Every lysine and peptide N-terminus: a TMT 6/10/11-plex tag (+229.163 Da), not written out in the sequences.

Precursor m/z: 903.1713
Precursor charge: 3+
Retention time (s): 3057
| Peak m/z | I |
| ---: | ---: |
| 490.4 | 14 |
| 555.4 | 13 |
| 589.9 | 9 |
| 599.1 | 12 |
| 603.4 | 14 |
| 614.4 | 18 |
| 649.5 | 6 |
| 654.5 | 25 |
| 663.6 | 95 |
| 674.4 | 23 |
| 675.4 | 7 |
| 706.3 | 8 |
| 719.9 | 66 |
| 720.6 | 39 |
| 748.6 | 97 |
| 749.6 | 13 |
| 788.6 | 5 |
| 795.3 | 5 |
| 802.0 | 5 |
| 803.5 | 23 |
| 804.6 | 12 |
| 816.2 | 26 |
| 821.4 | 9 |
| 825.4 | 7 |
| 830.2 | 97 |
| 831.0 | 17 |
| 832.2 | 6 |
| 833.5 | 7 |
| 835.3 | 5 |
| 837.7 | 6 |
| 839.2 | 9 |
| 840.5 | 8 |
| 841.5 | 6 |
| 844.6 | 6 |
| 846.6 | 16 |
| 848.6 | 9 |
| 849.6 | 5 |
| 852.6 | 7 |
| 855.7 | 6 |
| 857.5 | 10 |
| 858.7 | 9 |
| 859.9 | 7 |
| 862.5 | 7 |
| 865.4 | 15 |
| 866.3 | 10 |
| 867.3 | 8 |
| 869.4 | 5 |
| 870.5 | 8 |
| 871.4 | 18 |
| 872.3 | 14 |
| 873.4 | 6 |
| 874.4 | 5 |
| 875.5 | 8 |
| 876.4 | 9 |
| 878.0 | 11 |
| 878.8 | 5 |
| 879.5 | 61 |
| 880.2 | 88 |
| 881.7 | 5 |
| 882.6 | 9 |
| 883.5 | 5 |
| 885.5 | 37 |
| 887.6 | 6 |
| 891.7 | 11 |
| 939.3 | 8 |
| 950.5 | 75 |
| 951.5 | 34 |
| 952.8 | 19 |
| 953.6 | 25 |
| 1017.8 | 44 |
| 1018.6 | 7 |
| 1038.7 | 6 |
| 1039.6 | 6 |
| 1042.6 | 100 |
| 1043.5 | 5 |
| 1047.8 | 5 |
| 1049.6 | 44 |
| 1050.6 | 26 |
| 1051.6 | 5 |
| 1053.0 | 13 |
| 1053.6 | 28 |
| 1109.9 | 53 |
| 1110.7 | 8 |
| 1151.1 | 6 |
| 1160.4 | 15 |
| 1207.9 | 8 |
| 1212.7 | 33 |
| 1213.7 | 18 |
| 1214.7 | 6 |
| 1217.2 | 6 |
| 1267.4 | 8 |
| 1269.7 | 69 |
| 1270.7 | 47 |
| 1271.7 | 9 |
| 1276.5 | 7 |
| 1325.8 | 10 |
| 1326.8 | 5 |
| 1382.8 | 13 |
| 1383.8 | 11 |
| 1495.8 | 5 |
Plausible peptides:
- LRDPEVVASELGYVFQ(+0.98)AITLTR [99%]
Modified residues: deamidation on Q16
Elemental formula: C120[13C]4H200N29[15N]O37
Precursor mass error: +4.6 ppm
Matched intensity: 57%
Residues the ladder does not order: L1-D3, P4-E5, L20-T21
Identified fragments:
- y_4, 490.4
- b_8^2+, 555.4
- b_9^2+, 599.1
- y_5, 603.4
- b_3, 614.4
- b_10^2+, 663.6
- y_6, 674.4
- y_6 M+1, 675.4
- b_11^2+, 719.9
- b_12^2+, 748.6
- y_7, 803.5
- y_7 M+1, 804.6
- b_13-NH3^2+ or b_13-H2O^2+, 821.4
- b_13^2+, 830.2
- b_5, 840.5
- b_5 M+1, 841.5
- b_14^2+, 879.5
- y_8, 950.5
- y_8 M+1, 951.5
- b_16^2+, 1017.8
- b_7, 1038.7
- y_9, 1049.6
- y_9 M+1, 1050.6
- b_17^2+, 1053.0
- b_18^2+, 1109.9
- b_19^2+, 1160.4
- y_10, 1212.7
- y_10 M+1, 1213.7
- b_21^2+, 1267.4
- y_11, 1269.7
- y_11 M+1, 1270.7
- b_10, 1325.8
- b_10 M+1, 1326.8
- y_12, 1382.8
- y_12 M+1, 1383.8
- b_12, 1495.8

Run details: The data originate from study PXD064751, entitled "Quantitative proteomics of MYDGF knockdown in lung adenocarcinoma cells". The sample originates from Homo sapiens. Peptides were produced with trypsin as the protease. The instrument was Orbitrap Fusion Lumos, and the fragmentation method was CID. MS2 resolution: low (0.5 m/z tolerance).